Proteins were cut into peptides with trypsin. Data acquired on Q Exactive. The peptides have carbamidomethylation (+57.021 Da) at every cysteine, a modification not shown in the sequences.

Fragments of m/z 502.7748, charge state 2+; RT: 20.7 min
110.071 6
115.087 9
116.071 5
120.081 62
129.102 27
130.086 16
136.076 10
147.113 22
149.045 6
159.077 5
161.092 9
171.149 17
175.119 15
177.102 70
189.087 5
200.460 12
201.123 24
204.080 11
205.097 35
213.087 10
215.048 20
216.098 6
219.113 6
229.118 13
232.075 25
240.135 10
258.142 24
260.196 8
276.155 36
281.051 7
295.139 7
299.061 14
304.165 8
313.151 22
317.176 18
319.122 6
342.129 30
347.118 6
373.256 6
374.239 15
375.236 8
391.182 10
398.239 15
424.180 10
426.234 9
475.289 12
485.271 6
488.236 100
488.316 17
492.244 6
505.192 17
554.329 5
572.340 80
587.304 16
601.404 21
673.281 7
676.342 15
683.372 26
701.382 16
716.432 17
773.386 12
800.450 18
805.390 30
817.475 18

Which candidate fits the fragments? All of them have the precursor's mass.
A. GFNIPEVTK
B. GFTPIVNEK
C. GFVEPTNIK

Candidate C.

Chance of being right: 99%
Fragment matches:
120.081 → imm. F
129.102 → y1-H2O
130.086 → y1-NH3
147.113 → y1
177.102 → a2
205.097 → b2
260.196 → y2
295.139 → PTN-H2O internal
304.165 → b3
313.151 → PTN internal
374.239 → y3
426.234 → PTNI internal
475.289 → y4
554.329 → y5-H2O
572.340 → y5
683.372 → y6-H2O
701.382 → y6
800.450 → y7
Probably co-isolated: ACWVPDEK (2+), giving b2 232.075, y2 276.155, y3 391.182, y4 488.236, y5 587.304, y6 773.386